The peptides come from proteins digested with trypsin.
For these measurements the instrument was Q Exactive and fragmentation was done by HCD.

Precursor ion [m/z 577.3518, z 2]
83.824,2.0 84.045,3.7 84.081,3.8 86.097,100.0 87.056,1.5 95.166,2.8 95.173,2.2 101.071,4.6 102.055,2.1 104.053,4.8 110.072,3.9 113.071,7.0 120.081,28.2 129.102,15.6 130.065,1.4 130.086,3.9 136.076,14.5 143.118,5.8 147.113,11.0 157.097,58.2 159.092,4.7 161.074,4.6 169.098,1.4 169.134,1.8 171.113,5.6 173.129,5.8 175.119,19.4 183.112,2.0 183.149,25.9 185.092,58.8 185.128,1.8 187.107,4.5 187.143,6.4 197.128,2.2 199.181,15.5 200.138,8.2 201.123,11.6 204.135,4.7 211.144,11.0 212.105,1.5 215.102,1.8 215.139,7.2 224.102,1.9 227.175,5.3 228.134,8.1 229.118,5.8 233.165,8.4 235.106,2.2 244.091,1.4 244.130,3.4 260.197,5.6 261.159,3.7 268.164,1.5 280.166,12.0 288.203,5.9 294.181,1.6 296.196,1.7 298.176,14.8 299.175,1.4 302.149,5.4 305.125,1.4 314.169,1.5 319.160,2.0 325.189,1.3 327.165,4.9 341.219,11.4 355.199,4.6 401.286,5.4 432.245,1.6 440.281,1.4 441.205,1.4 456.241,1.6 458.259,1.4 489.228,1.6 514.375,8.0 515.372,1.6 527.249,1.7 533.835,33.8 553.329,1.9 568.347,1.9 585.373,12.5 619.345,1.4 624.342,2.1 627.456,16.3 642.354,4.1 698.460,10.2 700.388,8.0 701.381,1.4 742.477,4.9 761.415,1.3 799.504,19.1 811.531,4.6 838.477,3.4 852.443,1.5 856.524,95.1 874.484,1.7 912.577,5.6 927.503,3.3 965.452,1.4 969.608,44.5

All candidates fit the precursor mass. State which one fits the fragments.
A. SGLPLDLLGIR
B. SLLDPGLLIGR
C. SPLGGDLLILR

Choice C (SPLGGDLLILR). Matches among the b and y ions: 5 for A, 3 for B and 14 for C.

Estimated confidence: 99%
Annotated peaks: 86.097 -> imm. L/I; 143.118 -> LG-CO internal; 157.097 -> a2; 171.113 -> LG internal; 175.119 -> y1; 183.149 -> PL-CO internal; 185.092 -> b2; 199.181 -> LL-CO internal; 201.123 -> DL-CO internal; 211.144 -> PL internal; 227.175 -> LL internal; 228.134 -> LGG internal; 229.118 -> DL internal; 268.164 -> PLG internal; 280.166 -> b3-H2O; 288.203 -> y2; 298.176 -> b3; 325.189 -> PLGG internal; 355.199 -> b4; 401.286 -> y3; 514.375 -> y4; 527.249 -> b6; 533.835 -> y10++; 568.347 -> p-H2O++; 627.456 -> y5; 742.477 -> y6; 799.504 -> y7; 856.524 -> y8; 969.608 -> y9